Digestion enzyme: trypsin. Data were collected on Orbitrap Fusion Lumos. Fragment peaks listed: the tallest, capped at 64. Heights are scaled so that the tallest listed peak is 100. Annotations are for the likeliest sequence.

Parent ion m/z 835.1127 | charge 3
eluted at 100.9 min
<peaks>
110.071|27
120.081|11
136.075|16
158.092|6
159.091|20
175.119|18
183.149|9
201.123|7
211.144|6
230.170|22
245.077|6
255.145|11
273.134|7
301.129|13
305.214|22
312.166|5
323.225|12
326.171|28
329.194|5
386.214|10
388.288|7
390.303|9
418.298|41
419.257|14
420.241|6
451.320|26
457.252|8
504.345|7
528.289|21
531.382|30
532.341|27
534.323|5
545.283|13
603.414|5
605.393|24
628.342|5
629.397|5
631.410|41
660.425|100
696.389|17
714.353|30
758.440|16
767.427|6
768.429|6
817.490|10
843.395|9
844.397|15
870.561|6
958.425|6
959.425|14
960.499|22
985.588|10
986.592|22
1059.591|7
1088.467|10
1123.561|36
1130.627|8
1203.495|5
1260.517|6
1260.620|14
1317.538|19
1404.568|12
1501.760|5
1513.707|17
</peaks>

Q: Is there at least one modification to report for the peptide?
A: Yes, it is modified: a TMTpro tag on the N-terminus.

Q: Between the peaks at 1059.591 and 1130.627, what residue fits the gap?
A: Between the peaks lies a gap of 71.036, matching alanine (A), for which the residue mass is 71.037.

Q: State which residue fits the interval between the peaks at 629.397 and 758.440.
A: Gap of 129.043 observed, consistent with residue mass 129.043 for glutamate (E).

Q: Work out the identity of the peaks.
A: 631.410 -> b3 | 1123.561 -> y9 | 532.341 -> b2 | 110.071 -> imm(H) | 960.499 -> y8 | 305.214 -> tag ion | 159.091 -> imm(W) | 175.119 -> y1 | 758.440 -> y6 | 136.075 -> imm(Y) | 1260.620 -> y10 | 419.257 -> b1 | 817.490 -> b4 | 1130.627 -> b8 | 1059.591 -> b7 | 504.345 -> a2 | 158.092 -> y1-NH3 | 1501.760 -> y13 | 629.397 -> y5 | 603.414 -> a3

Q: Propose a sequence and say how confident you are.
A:
1) [+304.2071]-NLVWNAGALHYSDEVEIIR - near certain
Probably mixed in: [+304.2071]-LLEPLDLSGGDEDEGEAAGGPR (3+), giving 329.194 -> y3 | 386.214 -> y4 | 457.252 -> y5 | 528.289 -> y6 | 531.382 -> b2 | 660.425 -> b3 | 714.353 -> y8 | 843.395 -> y9 | 870.561 -> b5 | 958.425 -> y10 | 985.588 -> b6